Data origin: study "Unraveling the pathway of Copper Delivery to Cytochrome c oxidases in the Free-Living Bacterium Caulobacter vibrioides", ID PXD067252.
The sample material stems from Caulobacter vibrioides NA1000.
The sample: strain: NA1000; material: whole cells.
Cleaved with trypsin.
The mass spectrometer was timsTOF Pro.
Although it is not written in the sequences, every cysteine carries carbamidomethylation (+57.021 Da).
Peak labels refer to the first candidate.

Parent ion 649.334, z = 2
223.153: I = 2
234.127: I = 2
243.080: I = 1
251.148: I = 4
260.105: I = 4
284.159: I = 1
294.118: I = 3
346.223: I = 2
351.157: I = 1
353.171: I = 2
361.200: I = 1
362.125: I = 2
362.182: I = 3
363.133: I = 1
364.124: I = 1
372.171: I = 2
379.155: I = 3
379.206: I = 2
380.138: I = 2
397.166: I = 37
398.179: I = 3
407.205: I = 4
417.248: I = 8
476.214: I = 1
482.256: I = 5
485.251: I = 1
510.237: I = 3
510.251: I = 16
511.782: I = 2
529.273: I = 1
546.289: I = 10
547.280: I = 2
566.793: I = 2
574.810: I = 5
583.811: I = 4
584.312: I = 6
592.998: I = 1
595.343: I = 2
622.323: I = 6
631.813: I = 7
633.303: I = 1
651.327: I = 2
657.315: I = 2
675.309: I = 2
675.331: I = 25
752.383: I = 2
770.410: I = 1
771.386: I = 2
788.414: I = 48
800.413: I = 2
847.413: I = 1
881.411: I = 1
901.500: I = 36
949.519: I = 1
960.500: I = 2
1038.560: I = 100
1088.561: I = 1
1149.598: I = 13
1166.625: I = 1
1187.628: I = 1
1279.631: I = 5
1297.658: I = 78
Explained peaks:
y3 417.248
y4 546.289
y5 675.331
y6 788.414
y7 901.500
y8 1038.560
y9 1166.625
y9 2+ 583.811
b2 260.105
b3 397.166
b4 510.251
b6 752.383
b7 881.411
y5-H2O 657.315
y6-H2O 770.410
y6-NH3 771.386
y9-NH3 1149.598
y9-H2O 2+ 574.810
b2-NH3 243.080
b3-H2O 379.155
b3-NH3 380.138
a4 482.256
precursor 1297.658
int(QHI) 379.206
y9 2+ 13C 584.312
Match: MQHILEELER
Certainty: high, 99%
Elemental formula: C55H92N16O18S | Calculated mass: 1296.6496 Da | Share of listed intensity explained: 84% | Backbone bonds with an ion: 7 of 9 | Taxon: Caulobacter vibrioides | Residues the ladder does not order: L8-R10